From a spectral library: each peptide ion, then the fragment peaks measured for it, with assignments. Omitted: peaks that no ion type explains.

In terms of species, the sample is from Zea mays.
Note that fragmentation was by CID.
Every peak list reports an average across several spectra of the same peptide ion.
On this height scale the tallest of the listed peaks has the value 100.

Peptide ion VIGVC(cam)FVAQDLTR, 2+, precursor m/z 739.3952
213.1563 23 b2
369.2431 37 b4
504.2734 18 y4
615.3015 24 y5-NH3
632.3263 16 y5
633.3101 17 y11 2+
648.3529 14 a6
676.3391 14 b6
703.3627 100 y6
802.4292 61 y7
949.4954 59 y8
1109.5304 90 y9
1265.6169 48 y11
ID confidence: 99%